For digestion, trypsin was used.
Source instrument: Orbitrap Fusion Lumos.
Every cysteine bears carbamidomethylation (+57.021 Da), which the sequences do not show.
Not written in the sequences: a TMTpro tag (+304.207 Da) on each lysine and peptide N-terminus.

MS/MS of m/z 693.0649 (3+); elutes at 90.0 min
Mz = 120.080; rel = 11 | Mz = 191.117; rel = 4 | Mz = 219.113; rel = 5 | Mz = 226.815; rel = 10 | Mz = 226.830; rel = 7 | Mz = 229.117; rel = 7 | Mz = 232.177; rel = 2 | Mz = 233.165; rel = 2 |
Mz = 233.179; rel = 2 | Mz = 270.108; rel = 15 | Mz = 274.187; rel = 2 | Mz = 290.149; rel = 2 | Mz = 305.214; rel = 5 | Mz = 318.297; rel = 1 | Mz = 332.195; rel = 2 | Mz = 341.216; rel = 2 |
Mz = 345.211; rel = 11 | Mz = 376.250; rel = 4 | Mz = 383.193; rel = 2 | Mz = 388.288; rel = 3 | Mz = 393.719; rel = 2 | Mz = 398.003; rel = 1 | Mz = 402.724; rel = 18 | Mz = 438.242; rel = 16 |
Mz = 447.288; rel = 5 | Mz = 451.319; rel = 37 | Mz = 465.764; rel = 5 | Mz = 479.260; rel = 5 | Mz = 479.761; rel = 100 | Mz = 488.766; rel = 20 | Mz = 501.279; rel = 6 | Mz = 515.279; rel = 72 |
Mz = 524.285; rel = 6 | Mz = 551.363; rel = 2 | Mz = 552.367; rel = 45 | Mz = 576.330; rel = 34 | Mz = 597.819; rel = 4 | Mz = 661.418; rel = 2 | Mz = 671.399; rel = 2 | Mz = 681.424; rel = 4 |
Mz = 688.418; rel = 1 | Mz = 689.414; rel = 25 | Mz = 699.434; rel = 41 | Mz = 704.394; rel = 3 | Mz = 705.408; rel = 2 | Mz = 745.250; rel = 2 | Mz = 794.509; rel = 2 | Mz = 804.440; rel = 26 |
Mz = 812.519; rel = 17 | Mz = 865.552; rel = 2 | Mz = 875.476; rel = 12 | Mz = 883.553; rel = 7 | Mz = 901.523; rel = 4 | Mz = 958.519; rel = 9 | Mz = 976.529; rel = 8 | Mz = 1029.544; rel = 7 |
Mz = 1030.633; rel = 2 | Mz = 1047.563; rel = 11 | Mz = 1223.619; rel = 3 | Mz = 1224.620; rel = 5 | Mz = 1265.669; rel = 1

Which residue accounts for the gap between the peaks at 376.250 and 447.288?
The observed gap, 71.038, agrees with the residue mass of alanine (A), 71.037.

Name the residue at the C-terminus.
Lysine, K.

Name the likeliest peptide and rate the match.
- AAEIDATAFALFTK (confidence 99%)

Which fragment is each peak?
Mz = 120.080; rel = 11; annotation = imm. F | Mz = 191.117; rel = 4; annotation = int(AF-CO) | Mz = 219.113; rel = 5; annotation = int(AF) | Mz = 226.815; rel = 10; annotation = unassigned | Mz = 226.830; rel = 7; annotation = unassigned | Mz = 229.117; rel = 7; annotation = int(ID) | Mz = 232.177; rel = 2; annotation = unassigned | Mz = 233.165; rel = 2; annotation = unassigned |
Mz = 233.179; rel = 2; annotation = unassigned | Mz = 270.108; rel = 15; annotation = unassigned | Mz = 274.187; rel = 2; annotation = unassigned | Mz = 290.149; rel = 2; annotation = int(AFA) | Mz = 305.214; rel = 5; annotation = whole tag | Mz = 318.297; rel = 1; annotation = unassigned | Mz = 332.195; rel = 2; annotation = int(FAL) | Mz = 341.216; rel = 2; annotation = y3-H2O++ |
Mz = 345.211; rel = 11; annotation = unassigned | Mz = 376.250; rel = 4; annotation = b1+ | Mz = 383.193; rel = 2; annotation = unassigned | Mz = 388.288; rel = 3; annotation = unassigned | Mz = 393.719; rel = 2; annotation = unassigned | Mz = 398.003; rel = 1; annotation = unassigned | Mz = 402.724; rel = 18; annotation = unassigned | Mz = 438.242; rel = 16; annotation = unassigned |
Mz = 447.288; rel = 5; annotation = b2+ | Mz = 451.319; rel = 37; annotation = y1+ | Mz = 465.764; rel = 5; annotation = unassigned | Mz = 479.260; rel = 5; annotation = unassigned | Mz = 479.761; rel = 100; annotation = unassigned | Mz = 488.766; rel = 20; annotation = unassigned | Mz = 501.279; rel = 6; annotation = unassigned | Mz = 515.279; rel = 72; annotation = unassigned |
Mz = 524.285; rel = 6; annotation = unassigned | Mz = 551.363; rel = 2; annotation = unassigned | Mz = 552.367; rel = 45; annotation = y2+ | Mz = 576.330; rel = 34; annotation = b3+ | Mz = 597.819; rel = 4; annotation = unassigned | Mz = 661.418; rel = 2; annotation = a4+ | Mz = 671.399; rel = 2; annotation = b4-H2O+ | Mz = 681.424; rel = 4; annotation = y3-H2O+ |
Mz = 688.418; rel = 1; annotation = unassigned | Mz = 689.414; rel = 25; annotation = b4+ | Mz = 699.434; rel = 41; annotation = y3+ | Mz = 704.394; rel = 3; annotation = unassigned | Mz = 705.408; rel = 2; annotation = unassigned | Mz = 745.250; rel = 2; annotation = unassigned | Mz = 794.509; rel = 2; annotation = y4-H2O+ | Mz = 804.440; rel = 26; annotation = b5+ |
Mz = 812.519; rel = 17; annotation = y4+ | Mz = 865.552; rel = 2; annotation = y5-H2O+ | Mz = 875.476; rel = 12; annotation = b6+ | Mz = 883.553; rel = 7; annotation = y5+ | Mz = 901.523; rel = 4; annotation = unassigned | Mz = 958.519; rel = 9; annotation = b7-H2O+ | Mz = 976.529; rel = 8; annotation = b7+ | Mz = 1029.544; rel = 7; annotation = b8-H2O+ |
Mz = 1030.633; rel = 2; annotation = y6+ | Mz = 1047.563; rel = 11; annotation = b8+ | Mz = 1223.619; rel = 3; annotation = unassigned | Mz = 1224.620; rel = 5; annotation = unassigned | Mz = 1265.669; rel = 1; annotation = b10+

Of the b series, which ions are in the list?
b1, b2, b3, b4, b5, b6, b7, b8 and b10.

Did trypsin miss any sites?
Zero.